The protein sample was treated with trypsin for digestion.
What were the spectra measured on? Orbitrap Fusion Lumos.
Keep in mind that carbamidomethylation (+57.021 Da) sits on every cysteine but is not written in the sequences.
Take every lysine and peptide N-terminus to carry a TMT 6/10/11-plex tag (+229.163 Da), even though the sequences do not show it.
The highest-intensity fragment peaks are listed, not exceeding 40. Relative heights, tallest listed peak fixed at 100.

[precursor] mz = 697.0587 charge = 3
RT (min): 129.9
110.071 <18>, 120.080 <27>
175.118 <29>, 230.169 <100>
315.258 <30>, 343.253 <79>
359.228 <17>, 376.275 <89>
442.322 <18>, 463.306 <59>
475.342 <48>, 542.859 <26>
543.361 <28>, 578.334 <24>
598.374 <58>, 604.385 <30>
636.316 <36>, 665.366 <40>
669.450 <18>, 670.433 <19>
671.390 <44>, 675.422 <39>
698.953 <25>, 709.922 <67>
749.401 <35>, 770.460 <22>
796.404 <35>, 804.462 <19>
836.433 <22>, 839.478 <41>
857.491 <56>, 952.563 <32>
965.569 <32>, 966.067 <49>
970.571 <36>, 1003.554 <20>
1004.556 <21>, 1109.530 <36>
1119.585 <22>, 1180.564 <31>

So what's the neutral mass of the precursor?
2088.154 Da, obtained as 3 × (m/z − 1.00728).

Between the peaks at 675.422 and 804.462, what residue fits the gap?
Subtraction gives 129.040, which matches the residue mass of glutamate (E) (129.043).

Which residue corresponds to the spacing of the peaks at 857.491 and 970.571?
For a gap of 113.080, the match is leucine or isoleucine (L/I), with residue mass 113.084.

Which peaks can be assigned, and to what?
376.28 [y1]; 475.34 [y2]; 604.39 [y3]; 675.42 [y4]; 804.46 [y5]; 1119.59 [y8]; 343.25 [b1]; 671.39 [b4]; 770.46 [b5]; 857.49 [b6]; 970.57 [b7]; 839.48 [b6-H2O]; 952.56 [b7-H2O]; 315.26 [a1]; 230.17 [tag ion]

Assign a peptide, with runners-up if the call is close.
IQAEVSLPSMEAEVK (99%)

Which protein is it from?
PDZ domain-containing protein (ALPK3, A0ABI7XKR1), residues 832 to 846.

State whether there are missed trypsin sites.
No.